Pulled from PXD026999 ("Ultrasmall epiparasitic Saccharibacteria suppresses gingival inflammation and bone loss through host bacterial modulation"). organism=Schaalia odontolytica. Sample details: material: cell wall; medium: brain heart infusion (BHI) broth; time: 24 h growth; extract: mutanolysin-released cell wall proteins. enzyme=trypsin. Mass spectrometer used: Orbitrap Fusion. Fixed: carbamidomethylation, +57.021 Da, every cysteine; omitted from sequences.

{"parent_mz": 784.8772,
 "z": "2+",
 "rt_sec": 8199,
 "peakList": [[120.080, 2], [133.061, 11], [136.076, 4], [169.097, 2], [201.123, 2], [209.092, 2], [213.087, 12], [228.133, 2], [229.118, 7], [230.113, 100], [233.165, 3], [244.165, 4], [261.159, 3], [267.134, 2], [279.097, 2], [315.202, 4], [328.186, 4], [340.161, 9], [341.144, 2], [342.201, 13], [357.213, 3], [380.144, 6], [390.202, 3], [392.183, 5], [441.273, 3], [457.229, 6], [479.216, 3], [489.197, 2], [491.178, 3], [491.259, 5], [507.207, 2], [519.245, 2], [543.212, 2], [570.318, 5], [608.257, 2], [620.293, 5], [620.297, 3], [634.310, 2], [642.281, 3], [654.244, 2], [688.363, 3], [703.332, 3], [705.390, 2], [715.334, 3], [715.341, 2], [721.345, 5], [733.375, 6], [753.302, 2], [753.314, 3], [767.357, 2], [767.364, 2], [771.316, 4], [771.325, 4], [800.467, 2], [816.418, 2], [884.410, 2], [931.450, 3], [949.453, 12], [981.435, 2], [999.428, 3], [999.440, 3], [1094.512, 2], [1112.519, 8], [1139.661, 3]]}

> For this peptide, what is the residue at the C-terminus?
Asparagine (N).

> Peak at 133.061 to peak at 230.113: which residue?
gap=97.052; residue=proline (P); residue mass=97.053

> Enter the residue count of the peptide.
It contains 13 residues.

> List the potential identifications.
LDIVEYTDYVQPN (almost certain)

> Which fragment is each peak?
{"133.061": "y1", "136.076": "Y immonium", "201.123": "a2", "213.087": "y2-NH3", "228.133": "VQ internal", "229.118": "b2", "230.113": "y2", "279.097": "DY internal", "328.186": "DIV internal", "340.161": "y3-H2O", "341.144": "y3-NH3", "342.201": "b3", "380.144": "YTD internal", "392.183": "VEY internal", "441.273": "b4", "457.229": "DIVE internal", "479.216": "TDYV internal", "543.212": "YTDY internal", "570.318": "b5", "620.297": "y5", "733.375": "b6", "816.418": "b7-H2O", "931.450": "b8-H2O", "949.453": "b8", "981.435": "y8-H2O", "999.440": "y8", "1094.512": "b9-H2O", "1112.519": "b9"}